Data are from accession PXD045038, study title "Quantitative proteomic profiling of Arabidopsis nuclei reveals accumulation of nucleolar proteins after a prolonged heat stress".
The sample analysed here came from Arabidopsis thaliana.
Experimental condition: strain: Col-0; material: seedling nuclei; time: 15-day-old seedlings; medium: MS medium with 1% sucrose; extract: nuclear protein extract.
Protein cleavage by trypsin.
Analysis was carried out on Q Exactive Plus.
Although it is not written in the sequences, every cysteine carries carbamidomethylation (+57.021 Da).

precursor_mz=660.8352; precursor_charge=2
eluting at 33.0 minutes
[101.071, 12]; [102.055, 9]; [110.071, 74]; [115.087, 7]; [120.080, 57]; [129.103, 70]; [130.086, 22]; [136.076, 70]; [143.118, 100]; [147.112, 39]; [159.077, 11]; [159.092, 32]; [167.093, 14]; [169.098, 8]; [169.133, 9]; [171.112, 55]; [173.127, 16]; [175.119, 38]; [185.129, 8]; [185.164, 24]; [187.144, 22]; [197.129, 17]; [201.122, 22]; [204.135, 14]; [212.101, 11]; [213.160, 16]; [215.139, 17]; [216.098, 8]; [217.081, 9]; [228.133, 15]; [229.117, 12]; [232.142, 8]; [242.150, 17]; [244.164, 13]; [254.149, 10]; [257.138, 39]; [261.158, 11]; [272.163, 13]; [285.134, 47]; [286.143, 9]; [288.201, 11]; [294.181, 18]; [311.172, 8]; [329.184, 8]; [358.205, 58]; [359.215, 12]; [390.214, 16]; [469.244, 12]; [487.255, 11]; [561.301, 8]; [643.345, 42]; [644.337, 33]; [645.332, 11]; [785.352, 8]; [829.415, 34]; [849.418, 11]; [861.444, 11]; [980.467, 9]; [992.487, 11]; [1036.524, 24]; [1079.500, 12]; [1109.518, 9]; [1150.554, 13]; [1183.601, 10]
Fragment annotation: 102.055: immonium E; 129.103: y1-H2O+; 130.086: y1-NH3+; 136.076: immonium Y; 143.118: a2+; 147.112: y1+; 159.092: immonium W; 171.112: b2+; 242.150: b3+; 261.158: y2+; 311.172: b4-H2O+; 329.184: b4+; 358.205: y3+; 469.244: y4-H2O+; 487.255: y4+; 643.345: y6+; 829.415: y7+; 992.487: y8+; 1079.500: y9+; 1150.554: y10+
Best hit: GIASYWGVEPNK, probability 0.99
Modifications: none; Formula: C61H89N15O18; Monoisotopic mass: 1319.6510 Da; Precursor error: +3.7 ppm; Backbone bonds with an ion: 9 of 11; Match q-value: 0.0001; Residues whose order the peaks leave open: G1-I2, G7-V8